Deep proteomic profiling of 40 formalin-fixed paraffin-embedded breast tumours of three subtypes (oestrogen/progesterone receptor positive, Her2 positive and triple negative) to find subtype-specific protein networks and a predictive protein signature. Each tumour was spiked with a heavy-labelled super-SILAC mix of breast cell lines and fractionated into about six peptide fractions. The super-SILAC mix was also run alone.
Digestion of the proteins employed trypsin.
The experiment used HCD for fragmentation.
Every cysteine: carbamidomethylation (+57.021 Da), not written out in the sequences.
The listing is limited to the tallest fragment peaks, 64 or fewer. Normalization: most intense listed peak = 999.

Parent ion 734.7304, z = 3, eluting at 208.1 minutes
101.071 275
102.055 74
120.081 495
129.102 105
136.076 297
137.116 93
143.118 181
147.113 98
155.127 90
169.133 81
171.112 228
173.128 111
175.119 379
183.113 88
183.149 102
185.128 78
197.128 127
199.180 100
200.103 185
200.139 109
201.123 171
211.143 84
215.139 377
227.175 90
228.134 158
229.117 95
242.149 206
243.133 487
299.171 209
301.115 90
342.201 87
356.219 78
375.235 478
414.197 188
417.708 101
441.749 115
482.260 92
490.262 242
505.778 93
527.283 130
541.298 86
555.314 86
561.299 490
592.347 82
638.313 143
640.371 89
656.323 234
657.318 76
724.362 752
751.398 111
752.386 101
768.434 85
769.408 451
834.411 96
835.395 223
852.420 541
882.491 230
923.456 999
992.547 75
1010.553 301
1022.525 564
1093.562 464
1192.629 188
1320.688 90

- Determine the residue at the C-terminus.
  It is arginine (R).

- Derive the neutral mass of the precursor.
  2201.169 Da [(m/z − 1.00728) × 3].

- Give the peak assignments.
  175.119 y1+; 375.235 y3+; 490.262 y4+; 561.299 y5+; 724.362 y6+; 852.420 y7+; 923.456 y8+; 1022.525 y9+; 1093.562 y10+; 1192.629 y11+; 1320.688 y12+; 243.133 b2+; 356.219 b3+; 541.298 b5+; 656.323 b6+; 769.408 b7+; 882.491 b8+; 1010.553 b9+; 834.411 y7-H2O+; 835.395 y7-NH3+; 417.708 y7-H2O++; 638.313 b6-H2O+; 751.398 b7-H2O+; 752.386 b7-NH3+; 992.547 b9-H2O+; 215.139 a2+; 143.118 int IG-CO; 171.112 int IG; 173.128 int TV-CO; 183.113 int TV-H2O; 199.180 int LI-CO; 200.103 int AQ; 200.139 int QV-CO; 201.123 int TV; 227.175 int LI; 228.134 int QV; 229.117 int DL; 242.149 int IQ; 299.171 int IGQ; 301.115 int GQD; 342.201 int DLI; 414.197 int IGQD; 101.071 immonium Q; 102.055 immonium E; 136.076 immonium Y

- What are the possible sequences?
  1. LEIGQDLIQVAVAQYADTVR - very high, 99%

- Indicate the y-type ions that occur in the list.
  y1, y3, y4, y5, y6, y7, y8, y9, y10, y11 and y12.